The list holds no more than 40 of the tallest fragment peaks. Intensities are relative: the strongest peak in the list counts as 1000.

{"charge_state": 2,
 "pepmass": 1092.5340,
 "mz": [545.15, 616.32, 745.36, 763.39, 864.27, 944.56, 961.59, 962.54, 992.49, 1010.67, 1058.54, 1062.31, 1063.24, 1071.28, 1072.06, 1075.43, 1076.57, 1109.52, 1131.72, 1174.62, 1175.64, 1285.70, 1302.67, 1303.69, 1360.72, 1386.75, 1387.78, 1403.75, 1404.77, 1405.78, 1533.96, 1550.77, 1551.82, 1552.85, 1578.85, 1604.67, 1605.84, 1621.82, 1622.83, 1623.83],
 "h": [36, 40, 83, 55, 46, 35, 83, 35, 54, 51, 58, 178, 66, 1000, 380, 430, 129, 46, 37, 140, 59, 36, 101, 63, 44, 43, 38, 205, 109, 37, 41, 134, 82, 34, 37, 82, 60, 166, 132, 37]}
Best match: TC(+57.02)TTVAFTQVNSEDK(+43.01)GALAK [uncertain, 40%]; else other [uncertain, 60%]
Precursor neutral mass: 2183.053 Da
Peak annotations:
545.15: b5-H2O
616.32: b6-H2O
745.36: y7
763.39: b7-H2O
864.27: b8-H2O
944.56: y9-NH3
961.59: y9
962.54: y9 13C
992.49: b9-H2O
1058.54: y10-NH3
1075.43: y10
1076.57: y10 13C
1109.52: b10
1174.62: y11
1175.64: y11 13C
1285.70: y12-NH3
1302.67: y12
1303.69: y12 13C
1386.75: y13-NH3
1387.78: y13-NH3 13C
1403.75: y13
1404.77: y13 13C
1550.77: y14
1551.82: y14 13C
1621.82: y15
1622.83: y15 13C

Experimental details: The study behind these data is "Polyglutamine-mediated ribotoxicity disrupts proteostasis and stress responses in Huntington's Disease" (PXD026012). Species listed for the study: Homo sapiens and Mus musculus. Sample details: method: CID, ion trap MS/MS peak list (MaxQuant). Enzyme used for proteolysis: trypsin. Fragment masses are of low resolution, good to about 0.5 m/z.